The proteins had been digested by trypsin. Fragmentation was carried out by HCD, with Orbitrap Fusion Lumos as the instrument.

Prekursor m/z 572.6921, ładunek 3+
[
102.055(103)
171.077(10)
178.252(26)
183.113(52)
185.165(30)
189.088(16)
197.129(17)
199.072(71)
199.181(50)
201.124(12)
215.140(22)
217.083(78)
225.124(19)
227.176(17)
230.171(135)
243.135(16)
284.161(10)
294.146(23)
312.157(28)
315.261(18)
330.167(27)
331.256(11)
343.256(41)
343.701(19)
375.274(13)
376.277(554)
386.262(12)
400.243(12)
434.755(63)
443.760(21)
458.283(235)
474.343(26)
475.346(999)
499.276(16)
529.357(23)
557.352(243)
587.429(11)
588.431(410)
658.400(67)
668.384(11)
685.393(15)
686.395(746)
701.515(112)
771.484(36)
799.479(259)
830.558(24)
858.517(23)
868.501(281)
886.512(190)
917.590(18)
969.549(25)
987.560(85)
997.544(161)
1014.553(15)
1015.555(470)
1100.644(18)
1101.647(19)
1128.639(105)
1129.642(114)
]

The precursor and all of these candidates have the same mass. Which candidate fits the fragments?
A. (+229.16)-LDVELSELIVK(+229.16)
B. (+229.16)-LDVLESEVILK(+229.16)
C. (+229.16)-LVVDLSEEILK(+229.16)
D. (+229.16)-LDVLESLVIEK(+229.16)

Best fit: A
The b and y ions that match come to 14 for A, 10 for B, 2 for C and 8 for D.

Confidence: very high
Peaks accounted for:
102.055 E immonium
183.113 int(LS-H2O)
189.088 int(SE-CO)
199.072 int(SE-H2O)
199.181 int(LI-CO)
201.124 int(LS)
215.140 int(EL-CO)
217.083 int(SE)
225.124 int(EL-H2O)
227.176 int(LI)
230.171 tag ion
243.135 int(EL)
312.157 int(ELS-H2O)
315.261 a1
330.167 int(ELS)
343.256 b1
376.277 y1
458.283 b2
475.346 y2
529.357 a3
557.352 b3
588.431 y3
658.400 a4
668.384 b4-H2O
686.395 b4
701.515 y4
771.484 a5
799.479 b5
830.558 y5
858.517 a6
868.501 b6-H2O
886.512 b6
917.590 y6
987.560 a7
997.544 b7-H2O
1015.555 b7
1100.644 a8
1101.647 a8 isotope
1128.639 b8
1129.642 b8 isotope